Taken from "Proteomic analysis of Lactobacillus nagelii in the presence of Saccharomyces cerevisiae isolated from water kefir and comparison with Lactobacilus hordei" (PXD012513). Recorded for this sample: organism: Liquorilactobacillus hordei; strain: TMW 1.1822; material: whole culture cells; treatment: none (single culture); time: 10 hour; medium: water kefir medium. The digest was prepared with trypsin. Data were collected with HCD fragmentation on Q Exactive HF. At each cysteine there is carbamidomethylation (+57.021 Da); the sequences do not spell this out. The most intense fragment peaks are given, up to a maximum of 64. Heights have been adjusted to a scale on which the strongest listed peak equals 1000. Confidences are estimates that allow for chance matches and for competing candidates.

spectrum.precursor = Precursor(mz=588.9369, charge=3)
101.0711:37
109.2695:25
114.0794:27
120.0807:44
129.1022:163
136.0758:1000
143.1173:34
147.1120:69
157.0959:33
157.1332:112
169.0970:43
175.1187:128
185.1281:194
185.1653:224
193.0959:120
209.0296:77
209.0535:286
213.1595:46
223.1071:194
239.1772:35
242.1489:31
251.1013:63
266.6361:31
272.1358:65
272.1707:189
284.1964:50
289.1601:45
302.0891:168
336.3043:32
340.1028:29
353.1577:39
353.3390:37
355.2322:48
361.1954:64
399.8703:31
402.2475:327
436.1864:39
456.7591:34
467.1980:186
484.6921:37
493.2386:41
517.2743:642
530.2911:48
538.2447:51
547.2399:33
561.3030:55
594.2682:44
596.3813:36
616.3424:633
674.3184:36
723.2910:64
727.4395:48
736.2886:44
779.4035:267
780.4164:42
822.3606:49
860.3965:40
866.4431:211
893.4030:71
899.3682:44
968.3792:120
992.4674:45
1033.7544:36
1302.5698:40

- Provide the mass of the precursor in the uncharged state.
  1763.789 Da [(m/z − 1.00728) × 3].

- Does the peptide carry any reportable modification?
  No modification to report.

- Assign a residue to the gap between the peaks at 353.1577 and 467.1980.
  Here the gap is 114.0403, a match for asparagine (N) with its residue mass of 114.0429.

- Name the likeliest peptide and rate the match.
  NTHNPDGYSYVDLNR [very high]

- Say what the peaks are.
  imm(Y): 136.0758
y(1): 175.1187
int(YS-CO): 223.1071
int(YS): 251.1013
y(2)-NH3: 272.1358
y(2): 289.1601
b(3): 353.1577
y(3): 402.2475
b(4): 467.1980
b(9)-H2O 2+: 484.6921
y(4): 517.2743
y(5): 616.3424
b(7): 736.2886
y(6): 779.4035
y(7): 866.4431
b(8): 899.3682
b(9)-H2O: 968.3792
Likely also present: ALVAVEGDM[Oxidation]QK, 2+, precursor 588.80. Ions: y(1) 147.1120, b(2) 185.1281, b(3) 284.1964, b(4) 355.2322, y(8) 893.4030, y(9) 992.4674